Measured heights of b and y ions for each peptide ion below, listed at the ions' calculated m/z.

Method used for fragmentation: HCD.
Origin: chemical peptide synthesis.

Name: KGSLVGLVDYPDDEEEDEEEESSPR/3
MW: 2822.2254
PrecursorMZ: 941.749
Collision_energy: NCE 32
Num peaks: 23
175.1190 38 y1
272.1717 86 y2
359.2037 76 y3
386.2398 18 b4
446.2358 86 y4
485.3082 38 b5
542.3297 18 b6
575.2784 81 y5
655.4138 71 b7
704.3210 85 y6
754.4822 57 b8
833.3635 82 y7
869.5091 100 b9
896.3374 31 y15²⁺
962.4061 49 y8
977.8691 7 y16²⁺
1032.5724 88 b10
1077.4331 71 y9
1206.4757 40 y10
1244.6521 6 b12
1335.5183 19 y11
1359.6791 9 b13
1488.7217 5 b14

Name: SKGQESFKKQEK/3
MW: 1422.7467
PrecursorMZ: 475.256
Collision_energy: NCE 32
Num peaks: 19
147.1128 10 y1
216.1343 12 b2
276.1554 4 y2
330.7056 3 y5²⁺
401.2143 1 b4
404.2140 6 y3
447.7558 8 y7²⁺
512.2771 6 y8²⁺
530.2569 3 b5
532.3090 16 y4
576.3064 3 y9²⁺
604.8171 100 y10²⁺
639.3279 2 b11²⁺
660.4039 9 y5
668.8646 5 y11²⁺
764.3574 1 b7
807.4723 6 y6
894.5043 12 y7
1023.5469 12 y8

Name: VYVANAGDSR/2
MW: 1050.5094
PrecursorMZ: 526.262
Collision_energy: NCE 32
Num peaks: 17
175.1190 3 y1
262.1510 45 y2
263.1390 96 b2
310.1433 1 y6²⁺
362.2074 16 b3
377.1779 2 y3
395.1961 3 y8²⁺
433.2445 3 b4
434.1994 18 y4
476.7278 2 y9²⁺
505.2365 15 y5
618.3246 2 b6
619.2794 43 y6
690.3165 93 y7
789.3849 100 y8
790.3730 24 b8
952.4483 12 y9

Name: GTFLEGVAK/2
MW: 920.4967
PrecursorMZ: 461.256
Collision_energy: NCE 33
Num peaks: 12
147.1128 23 y1
159.0764 28 b2
218.1499 58 y2
306.1448 5 b3
308.6869 1 y6²⁺
317.2183 10 y3
374.2398 62 y4
382.2211 5 y7²⁺
419.2289 1 b4
503.2824 100 y5
616.3665 80 y6
763.4349 43 y7

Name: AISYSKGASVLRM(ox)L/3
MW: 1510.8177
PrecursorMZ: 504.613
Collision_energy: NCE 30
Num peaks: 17
132.1019 2 y1
185.1284 17 b2
272.1605 3 b3
279.1373 1 y2
435.2384 4 y3
495.7919 8 y9²⁺
539.3006 15 b11²⁺
548.3225 7 y4
620.8395 12 y11²⁺
647.3909 3 y5
664.3556 100 y12²⁺
720.8976 2 y13²⁺
734.4229 6 y6
805.4600 3 y7
862.4815 17 y8
990.5765 2 y9
1077.6085 2 y10

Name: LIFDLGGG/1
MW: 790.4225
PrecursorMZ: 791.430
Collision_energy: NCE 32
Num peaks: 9
133.0608 5 y2
190.0822 18 y3
227.1754 100 b2
303.1663 22 y4
374.2438 7 b3
418.1932 10 y5
489.2708 83 b4
565.2617 12 y6
602.3548 10 b5

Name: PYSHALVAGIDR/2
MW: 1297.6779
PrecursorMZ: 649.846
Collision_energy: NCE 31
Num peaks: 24
175.1190 32 y1
261.1234 23 b2
290.1459 3 y2
348.1554 18 b3
403.2299 2 y3
460.2514 20 y4
476.2722 48 y9²⁺
485.2143 14 b4
519.7881 44 y10²⁺
531.2885 45 y5
556.2514 26 b5
601.3198 25 y11²⁺
630.3569 55 y6
669.3355 16 b6
743.4410 82 y7
768.4039 9 b7
814.4781 100 y8
839.4410 4 b8
896.4625 2 b9
951.5370 29 y9
1009.5466 2 b10
1038.5691 45 y10
1124.5735 3 b11
1201.6324 9 y11

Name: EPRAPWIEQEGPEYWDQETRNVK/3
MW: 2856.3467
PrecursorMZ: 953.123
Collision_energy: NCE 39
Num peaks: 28
147.1128 30 y1
227.1026 72 b2
246.1812 11 y2
360.2242 7 y3
383.2037 23 b3
425.7321 8 b7²⁺
437.7407 10 y7²⁺
454.2408 24 b4
495.2542 6 y8²⁺
516.3253 12 y4
617.3729 60 y5
737.3729 82 b6
746.4155 34 y6
850.4570 86 b7
874.4741 100 y7
979.4996 64 b8
989.5010 94 y8
1107.5582 41 b9
1175.5803 87 y9
1236.6007 19 b10
1293.6222 36 b11
1338.6437 45 y10
1390.6750 10 b12
1467.6863 12 y11
1519.7175 11 b13
1564.7390 19 y12
1621.7605 20 y13
1750.8031 9 y14

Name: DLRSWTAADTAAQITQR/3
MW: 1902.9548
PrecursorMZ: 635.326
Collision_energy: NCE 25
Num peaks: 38
175.1190 18 y1
229.1183 4 b2
303.1775 17 y2
323.1876 7 y5²⁺
358.7061 12 y6²⁺
380.1928 2 b6²⁺
385.2194 4 b3
394.2247 6 y7²⁺
404.2252 68 y3
415.7114 10 b7²⁺
444.7485 7 y8²⁺
451.2299 18 b8²⁺
502.2620 4 y9²⁺
508.7434 20 b9²⁺
517.3093 58 y4
559.2673 68 b10²⁺
573.2991 4 y11²⁺
594.7858 26 b11²⁺
630.3044 21 b12²⁺
645.3679 76 y5
658.3307 10 b5
694.3337 10 b13²⁺
716.4050 100 y6
750.8757 6 b14²⁺
759.3784 14 b6
760.3786 4 y14²⁺
787.4421 35 y7
801.3995 20 b15²⁺
830.4155 27 b7
888.4897 13 y8
901.4526 20 b8
1003.5167 12 y9
1016.4796 18 b9
1074.5538 5 y10
1117.5272 7 b10
1188.5643 10 b11
1259.6014 6 b12
1387.6600 4 b13

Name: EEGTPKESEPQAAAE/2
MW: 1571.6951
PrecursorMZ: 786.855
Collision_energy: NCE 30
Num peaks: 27
148.0604 55 y1
219.0975 83 y2
259.0925 29 b2
290.1347 21 y3
316.1139 11 b3
361.1718 18 y4
417.1616 36 b4
489.2303 2 y5
494.2169 3 b9²⁺
514.2144 1 b5
542.7433 13 b10²⁺
578.7776 2 y11²⁺
586.2831 50 y6
606.7726 67 b11²⁺
642.2911 100 b12²⁺
677.8097 32 b13²⁺
713.3282 12 b14²⁺
771.3519 6 b7
858.3840 8 b8
987.4266 72 b9
1084.4794 4 b10
1156.5481 23 y11
1212.5378 12 b11
1257.5957 1 y12
1283.5750 14 b12
1314.6172 4 y13
1354.6121 9 b13

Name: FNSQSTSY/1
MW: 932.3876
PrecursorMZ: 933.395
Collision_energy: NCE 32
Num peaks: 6
262.1186 100 b2
269.1132 29 y2
349.1506 60 b3
477.2092 19 b4
564.2413 13 b5
585.2515 12 y5